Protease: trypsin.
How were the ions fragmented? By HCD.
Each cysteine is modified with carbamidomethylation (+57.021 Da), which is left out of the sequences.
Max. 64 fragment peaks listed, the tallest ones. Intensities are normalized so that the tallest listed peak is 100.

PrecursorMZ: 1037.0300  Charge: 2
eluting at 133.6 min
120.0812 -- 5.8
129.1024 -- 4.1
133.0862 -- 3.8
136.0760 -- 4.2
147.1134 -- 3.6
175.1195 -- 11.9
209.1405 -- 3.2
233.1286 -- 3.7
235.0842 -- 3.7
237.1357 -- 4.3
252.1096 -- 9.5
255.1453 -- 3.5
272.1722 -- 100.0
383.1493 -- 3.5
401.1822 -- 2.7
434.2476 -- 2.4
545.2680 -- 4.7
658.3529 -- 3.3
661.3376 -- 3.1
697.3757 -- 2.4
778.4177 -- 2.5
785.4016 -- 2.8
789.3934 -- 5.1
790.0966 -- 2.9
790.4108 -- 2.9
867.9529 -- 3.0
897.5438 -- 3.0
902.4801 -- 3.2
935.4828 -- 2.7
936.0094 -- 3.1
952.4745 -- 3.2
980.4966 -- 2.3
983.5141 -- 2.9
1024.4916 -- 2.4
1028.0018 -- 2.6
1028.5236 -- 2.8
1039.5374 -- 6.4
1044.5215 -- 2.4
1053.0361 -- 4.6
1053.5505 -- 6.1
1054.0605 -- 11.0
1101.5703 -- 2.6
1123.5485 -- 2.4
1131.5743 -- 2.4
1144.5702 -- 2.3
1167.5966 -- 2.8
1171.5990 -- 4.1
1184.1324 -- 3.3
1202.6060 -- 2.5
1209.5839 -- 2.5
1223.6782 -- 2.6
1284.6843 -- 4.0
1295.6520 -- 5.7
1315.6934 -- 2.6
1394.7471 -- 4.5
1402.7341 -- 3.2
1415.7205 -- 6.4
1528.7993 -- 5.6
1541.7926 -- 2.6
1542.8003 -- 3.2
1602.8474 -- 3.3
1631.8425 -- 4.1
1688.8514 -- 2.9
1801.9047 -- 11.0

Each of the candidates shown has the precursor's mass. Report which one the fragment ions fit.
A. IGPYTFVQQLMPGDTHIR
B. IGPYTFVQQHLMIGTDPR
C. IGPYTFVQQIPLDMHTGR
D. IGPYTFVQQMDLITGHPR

Choice B (IGPYTFVQQHLMIGTDPR). Counting the matched b and y ions gives 8 for A, 17 for B, 8 for C and 10 for D.

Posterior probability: 99%
Matched peaks:
175.1195 y1
272.1722 y2
545.2680 y5
658.3529 y6
789.3934 y7
902.4801 y8
1039.5374 y9
1167.5966 y10
1295.6520 y11
1541.7926 y13
980.4966 y17^2+
778.4177 b7
1171.5990 b10
1284.6843 b11
1415.7205 b12
1528.7993 b13
1801.9047 b16
255.1453 y2-NH3
661.3376 b6-H2O
1028.5236 prec-NH3^2+
120.0812 imm. F
136.0760 imm. Y
1542.8003 y13 isotope